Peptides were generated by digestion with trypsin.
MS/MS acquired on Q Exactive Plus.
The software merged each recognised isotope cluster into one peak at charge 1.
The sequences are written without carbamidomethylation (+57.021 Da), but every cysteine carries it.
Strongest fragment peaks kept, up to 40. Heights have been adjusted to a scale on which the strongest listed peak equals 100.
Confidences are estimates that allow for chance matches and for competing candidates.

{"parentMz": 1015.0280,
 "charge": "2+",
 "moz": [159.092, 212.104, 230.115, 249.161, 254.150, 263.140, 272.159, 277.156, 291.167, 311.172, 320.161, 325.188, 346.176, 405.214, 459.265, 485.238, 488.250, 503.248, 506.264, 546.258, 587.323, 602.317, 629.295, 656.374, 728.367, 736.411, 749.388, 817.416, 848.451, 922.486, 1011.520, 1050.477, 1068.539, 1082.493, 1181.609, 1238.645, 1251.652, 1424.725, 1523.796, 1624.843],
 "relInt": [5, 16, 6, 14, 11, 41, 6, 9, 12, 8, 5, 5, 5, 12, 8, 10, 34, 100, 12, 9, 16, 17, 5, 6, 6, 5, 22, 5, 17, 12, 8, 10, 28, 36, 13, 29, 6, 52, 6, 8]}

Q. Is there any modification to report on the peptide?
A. No, there is none to report.

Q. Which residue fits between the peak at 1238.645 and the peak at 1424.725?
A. Difference 186.080, in line with tryptophan (W) (residue mass 186.079).

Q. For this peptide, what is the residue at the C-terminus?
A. Residue: lysine (K).

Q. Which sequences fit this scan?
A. {"YIQTVWGLGYVFVPDGSK": "confident, 99%"}

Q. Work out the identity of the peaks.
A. immonium W 159.092, internal QT-H2O 212.104, internal QT 230.115, a2 249.161, internal YV 263.140, b2 277.156, y3 291.167, internal GYV 320.161, b3 405.214, y5-H2O 485.238, b4-H2O 488.250, y5 503.248, b4 506.264, b5-H2O 587.323, y6 602.317, y7 749.388, y8 848.451, y9 1011.520, y10 1068.539, b10 1181.609, y12 1238.645, y13 1424.725, y14 1523.796, y15 1624.843

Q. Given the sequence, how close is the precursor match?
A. Calculated m/z: 1015.0251; error: +2.8 ppm.

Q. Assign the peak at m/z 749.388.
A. At m/z 749.388: y7, corresponding to the last 7 residues (FVPDGSK), charge 1+.